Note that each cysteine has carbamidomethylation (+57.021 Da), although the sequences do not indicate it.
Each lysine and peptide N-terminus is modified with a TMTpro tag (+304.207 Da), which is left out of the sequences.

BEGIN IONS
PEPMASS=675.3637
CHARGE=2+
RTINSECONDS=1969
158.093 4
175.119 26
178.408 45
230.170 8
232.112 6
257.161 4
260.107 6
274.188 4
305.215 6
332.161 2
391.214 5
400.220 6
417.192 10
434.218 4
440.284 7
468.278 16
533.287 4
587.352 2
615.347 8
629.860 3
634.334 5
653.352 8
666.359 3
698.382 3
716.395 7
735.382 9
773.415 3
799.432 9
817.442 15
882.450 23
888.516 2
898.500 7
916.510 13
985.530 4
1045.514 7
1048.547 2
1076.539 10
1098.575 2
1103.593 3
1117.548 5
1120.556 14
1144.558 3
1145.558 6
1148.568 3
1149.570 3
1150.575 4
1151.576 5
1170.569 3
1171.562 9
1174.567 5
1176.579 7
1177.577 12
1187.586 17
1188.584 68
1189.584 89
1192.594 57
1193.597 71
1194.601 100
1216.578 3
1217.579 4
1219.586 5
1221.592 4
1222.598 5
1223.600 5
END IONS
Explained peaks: 175.119: y1 +R, 274.188: y2 +V, 434.218: y3 +C, 533.287: y4 +V, 634.334: y5 +T, 735.382: y6 +T, 882.450: y7 +F, 468.278: b1 +Y, 615.347: b2 +F, 716.395: b3 +T, 817.442: b4 +T, 916.510: b5 +V, 1076.539: b6 +C, 158.093: y1-NH3, 257.161: y2-NH3, 417.192: y3-NH3, 698.382: b3-H2O, 799.432: b4-H2O, 898.500: b5-H2O, 440.284: a1, 587.352: a2, 888.516: a5, 1048.547: a6, 666.359: p-H2O^2+, 305.215: whole tag
Peptide: YFTTVCVR
Reliability: 0.99
Mods: only the fixed ones; Elemental formula: C55[13C]7H97N13[15N]2O16S; Theoretical neutral mass: 1348.7134 Da; Precursor mass error: -0.4 ppm; Intensity explained: 25%; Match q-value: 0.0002; From protein: GTPase-activating protein and VPS9 domain-containing protein 1 (GAPVD1, Q14C86); Location: 1248-1255; Taxon: Homo sapiens; Observed mass: 1348.713 Da; Residues the ladder does not order: none

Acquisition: Sampled organism(s): Homo sapiens. Sample conditions: strain: HCT116; material: cell lysate; extract: soluble fraction after 48-58 °C heat gradient; multiplexed treatments: water control, O-acetyl-ADP-ribose, ADP-ribose, nicotinamide, NAD, AMP (1 mM each). Proteins were digested with trypsin. Fragmentation: HCD; instrument: Orbitrap Fusion Lumos.